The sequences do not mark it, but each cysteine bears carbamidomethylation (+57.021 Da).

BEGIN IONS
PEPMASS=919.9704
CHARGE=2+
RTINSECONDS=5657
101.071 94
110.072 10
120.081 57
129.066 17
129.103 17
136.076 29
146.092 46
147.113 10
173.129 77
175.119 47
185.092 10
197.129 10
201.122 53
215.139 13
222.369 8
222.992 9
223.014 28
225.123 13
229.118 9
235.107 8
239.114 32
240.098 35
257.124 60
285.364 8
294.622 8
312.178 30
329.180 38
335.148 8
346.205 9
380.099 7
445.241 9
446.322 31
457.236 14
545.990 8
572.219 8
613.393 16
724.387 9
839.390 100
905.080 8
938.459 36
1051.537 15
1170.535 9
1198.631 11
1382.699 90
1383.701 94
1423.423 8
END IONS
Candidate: SLQQPSFLVPYMLCR (confident)
Error: +2.4 ppm | Intensity explained: 68% | Backbone bonds with an ion: 9 of 14 | Protein match: Ubiquitin conjugation factor E4 B (UBE4B, O95155) | Location: 481-495 | Order not fixed by the main ion series: S1-L2, P5-S6, P10-L13
Annotation: immonium Q (101.071), immonium F (120.081), immonium Y (136.076), a2 (173.129), y1 (175.119), int. PS (185.092), int. VP (197.129), b2 (201.122), int. SF (235.107), int. QQ (257.124), b3 (329.180), y2 (335.148), int. PSFL (445.241), b4 (457.236), y6 (839.390), y7 (938.459), y8 (1051.537), y9 (1198.631), y11 (1382.699), y11 isotope (1383.701)

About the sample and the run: The sample was obtained from Homo sapiens. Recorded for this sample: material: colon tissue; method: LC-MS/MS, Q Exactive HF. The peptides result from digestion with trypsin. The method of fragmentation was HCD.